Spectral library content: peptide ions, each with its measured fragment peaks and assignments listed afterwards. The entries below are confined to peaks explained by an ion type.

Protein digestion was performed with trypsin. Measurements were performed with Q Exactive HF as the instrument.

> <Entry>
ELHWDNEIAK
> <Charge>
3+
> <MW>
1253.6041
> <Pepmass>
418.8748
#Peak m/z	Int.	assignment
101.108	0.04	immonium K
102.055	0.47	a(1)
110.072	0.65	immonium H
129.102	1.00	y(1)-H2O
130.086	0.57	y(1)-NH3
147.113	0.87	y(1)
157.134	0.03	int(IA-CO)
159.091	0.11	immonium W
185.129	0.02	int(IA)
200.139	0.20	y(2)-H2O
201.123	0.09	y(2)-NH3
215.139	0.06	a(2)
218.150	1.00	y(2)
225.123	0.02	b(2)-H2O
251.150	0.02	int(LH)
324.146	0.03	int(HW)
331.234	0.21	y(3)
362.182	0.45	b(3)-H2O
380.192	0.03	b(3)
416.159	0.02	int(WDN)
439.175	0.02	int(HWD)
442.266	0.09	y(4)-H2O
460.274	0.03	y(4)
548.260	0.07	b(4)-H2O
663.290	0.15	b(5)-H2O
777.325	0.08	b(6)-H2O
$$$$
ID confidence: 99%